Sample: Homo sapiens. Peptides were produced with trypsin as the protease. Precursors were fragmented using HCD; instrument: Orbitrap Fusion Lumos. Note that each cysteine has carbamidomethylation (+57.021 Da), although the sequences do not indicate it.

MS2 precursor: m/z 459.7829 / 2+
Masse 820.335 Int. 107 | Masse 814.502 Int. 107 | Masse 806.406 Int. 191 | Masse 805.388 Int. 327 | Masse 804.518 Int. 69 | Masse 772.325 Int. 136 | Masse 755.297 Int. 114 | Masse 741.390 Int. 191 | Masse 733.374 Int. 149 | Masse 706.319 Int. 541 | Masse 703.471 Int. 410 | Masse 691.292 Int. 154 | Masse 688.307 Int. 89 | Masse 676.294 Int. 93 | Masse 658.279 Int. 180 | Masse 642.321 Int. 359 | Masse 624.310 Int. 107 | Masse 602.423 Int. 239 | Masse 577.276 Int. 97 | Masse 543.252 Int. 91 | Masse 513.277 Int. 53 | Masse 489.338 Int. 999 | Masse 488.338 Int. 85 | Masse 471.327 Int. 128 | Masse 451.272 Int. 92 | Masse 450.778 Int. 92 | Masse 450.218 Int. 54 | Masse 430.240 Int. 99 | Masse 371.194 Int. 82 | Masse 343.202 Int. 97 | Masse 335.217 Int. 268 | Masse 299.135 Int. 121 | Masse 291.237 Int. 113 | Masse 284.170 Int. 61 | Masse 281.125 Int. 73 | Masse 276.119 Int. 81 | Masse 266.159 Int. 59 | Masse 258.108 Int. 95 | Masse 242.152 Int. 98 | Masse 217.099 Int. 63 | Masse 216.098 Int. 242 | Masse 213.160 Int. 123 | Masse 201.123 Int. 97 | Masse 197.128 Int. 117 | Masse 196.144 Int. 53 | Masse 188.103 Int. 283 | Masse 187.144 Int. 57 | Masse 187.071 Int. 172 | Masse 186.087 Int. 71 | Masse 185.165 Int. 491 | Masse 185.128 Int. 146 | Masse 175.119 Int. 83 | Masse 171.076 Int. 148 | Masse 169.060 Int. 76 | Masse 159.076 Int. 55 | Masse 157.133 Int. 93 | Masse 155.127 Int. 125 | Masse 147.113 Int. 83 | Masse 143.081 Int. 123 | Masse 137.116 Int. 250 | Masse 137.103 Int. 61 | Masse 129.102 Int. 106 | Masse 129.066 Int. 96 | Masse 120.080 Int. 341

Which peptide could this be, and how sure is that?
NTTIPTK[Label:13C(6)15N(2)]K[Label:13C(6)15N(2)] [0.99]

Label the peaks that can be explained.
y4 = 489.338, y6 = 703.471, a2 = 188.103, int. PTK[Label:13C(6)15N(2)] = 335.217, y1-H2O = 137.116, b2 = 216.098, y5 = 602.423, y4-H2O = 471.327, y1 = 155.127, b3-H2O = 299.135, y2 = 291.237, parent-H2O++ = 450.778, parent-NH3++ = 451.272, y7 = 804.518, b2 M+1 = 217.099

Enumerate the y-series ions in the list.
y1, y2, y4, y5, y6 and y7.

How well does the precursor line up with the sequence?
Error in ppm: -0.5 (calculated m/z 459.7831).

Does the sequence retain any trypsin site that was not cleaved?
No missed sites.

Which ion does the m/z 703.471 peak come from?
Peak at m/z 703.471, assigned y6: the last 6 residues (TIPTKK), charge 1+.